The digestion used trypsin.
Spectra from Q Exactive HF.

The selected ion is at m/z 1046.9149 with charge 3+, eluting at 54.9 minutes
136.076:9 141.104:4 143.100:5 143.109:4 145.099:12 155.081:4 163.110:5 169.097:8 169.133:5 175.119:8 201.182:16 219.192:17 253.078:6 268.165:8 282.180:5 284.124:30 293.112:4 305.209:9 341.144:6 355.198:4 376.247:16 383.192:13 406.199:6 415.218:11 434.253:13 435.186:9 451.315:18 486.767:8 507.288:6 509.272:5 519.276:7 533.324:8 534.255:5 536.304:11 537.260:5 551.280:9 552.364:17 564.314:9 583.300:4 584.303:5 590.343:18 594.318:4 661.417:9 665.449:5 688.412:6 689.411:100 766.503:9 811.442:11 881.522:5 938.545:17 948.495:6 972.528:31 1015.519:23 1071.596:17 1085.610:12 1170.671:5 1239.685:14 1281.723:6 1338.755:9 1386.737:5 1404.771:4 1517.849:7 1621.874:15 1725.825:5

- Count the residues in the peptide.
  25 residues in total.

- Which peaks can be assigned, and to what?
  689.411: b4
972.528: b7
284.124: internal PGE
451.315: y1
590.343: b3
938.545: y6
1071.596: b8
552.364: y2
1621.874: y13
1239.685: b10-H2O
383.192: internal VPGE
434.253: b1
1085.610: y7
811.442: y13(2+)
415.218: internal EVVS
766.503: y4
1338.755: y10
661.417: a4
533.324: b2
169.097: internal PA
1517.849: b12
341.144: internal PADG
1281.723: y9
881.522: y5
1170.671: b9
282.180: internal LPA
665.449: y3
155.081: internal PG
1404.771: b11
141.104: internal PA-CO

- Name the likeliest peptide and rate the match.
  [iTRAQ8plex]-EVGVPGEVVSFLPADGPVFGDTITK[iTRAQ8plex] (confident, 99%)

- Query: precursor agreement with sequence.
  Theoretical m/z 1046.9109; mass error +3.8 ppm.

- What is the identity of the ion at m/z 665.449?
  m/z 665.449 is y3: the last 3 residues (ITK), charge 1+.

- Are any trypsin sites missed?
  There are none.